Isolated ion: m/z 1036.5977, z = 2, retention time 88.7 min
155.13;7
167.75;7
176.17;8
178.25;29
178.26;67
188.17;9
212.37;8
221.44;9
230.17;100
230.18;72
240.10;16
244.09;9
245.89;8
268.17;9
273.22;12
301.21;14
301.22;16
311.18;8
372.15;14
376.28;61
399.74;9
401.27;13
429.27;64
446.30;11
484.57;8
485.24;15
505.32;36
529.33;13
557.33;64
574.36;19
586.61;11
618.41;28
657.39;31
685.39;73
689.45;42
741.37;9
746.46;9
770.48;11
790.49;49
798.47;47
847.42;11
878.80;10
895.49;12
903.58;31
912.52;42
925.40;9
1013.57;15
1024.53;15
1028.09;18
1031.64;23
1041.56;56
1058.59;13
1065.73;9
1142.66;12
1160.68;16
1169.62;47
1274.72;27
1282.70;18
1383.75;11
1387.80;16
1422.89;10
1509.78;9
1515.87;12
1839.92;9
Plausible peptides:
#1 [TMT6plex]-AQQQLNEQLTALEK[TMT6plex]	0.99
Share of listed intensity explained: 70%
Backbone bonds with an ion: 13 of 13
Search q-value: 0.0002
Protein's organism: Desulfitobacterium hafniense
Order not fixed by the main ion series: none
Interpreted peaks: 376.28 [y1], 505.32 [y2], 618.41 [y3], 689.45 [y4], 790.49 [y5], 903.58 [y6], 1031.64 [y7], 1160.68 [y8], 1274.72 [y9], 1387.80 [y10], 1515.87 [y11], 301.21 [b1], 429.27 [b2], 557.33 [b3], 685.39 [b4], 798.47 [b5], 912.52 [b6], 1041.56 [b7], 1169.62 [b8], 1282.70 [b9], 1383.75 [b10], 1142.66 [y8-H2O], 895.49 [b6-NH3], 1024.53 [b7-NH3], 401.27 [a2], 529.33 [a3], 657.39 [a4], 770.48 [a5], 1013.57 [a7], 1028.09 [precursor-NH3++], 244.09 [internal-NE], 372.15 [internal-NEQ], 485.24 [internal-QLNE], 230.17 [tag ion]

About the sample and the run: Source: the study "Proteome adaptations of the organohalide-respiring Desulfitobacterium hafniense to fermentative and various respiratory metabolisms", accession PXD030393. The sample derives from Desulfitobacterium hafniense DCB-2. Sample conditions: strain: DCB-2; material: cells; extract: OFF-Gel peptide fraction; fraction: 02. Proteins were subjected to digestion with trypsin. The instrument was Orbitrap Fusion Lumos, and the fragmentation method was HCD.